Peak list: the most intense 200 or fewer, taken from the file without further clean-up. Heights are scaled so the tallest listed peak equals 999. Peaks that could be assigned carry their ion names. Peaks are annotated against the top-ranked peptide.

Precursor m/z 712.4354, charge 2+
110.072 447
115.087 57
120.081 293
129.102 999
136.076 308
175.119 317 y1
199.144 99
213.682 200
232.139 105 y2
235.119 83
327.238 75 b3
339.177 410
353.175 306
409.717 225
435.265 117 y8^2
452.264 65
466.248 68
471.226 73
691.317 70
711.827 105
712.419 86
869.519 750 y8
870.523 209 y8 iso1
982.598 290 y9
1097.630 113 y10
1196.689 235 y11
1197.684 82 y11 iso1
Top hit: VKVDLPGIKIEGR 98%
Mods: none
Formula: C64H114N18O18
Calculated mass: 1422.8558 Da
Mass error: +0.3 ppm
Cleavages seen: 6 of 12

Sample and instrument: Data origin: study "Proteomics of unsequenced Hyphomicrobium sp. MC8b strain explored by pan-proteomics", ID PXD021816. The sample under study is from Hyphomicrobium sp. MC8b. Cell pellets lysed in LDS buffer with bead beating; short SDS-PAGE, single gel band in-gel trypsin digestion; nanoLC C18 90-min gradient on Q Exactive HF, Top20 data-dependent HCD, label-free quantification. Recorded for this sample: strain: MC8b; material: cells; medium: mineral minimal medium; time: exponential phase; genome: PRJEB40967. Digested with trypsin. What were the spectra measured on? Q Exactive HF.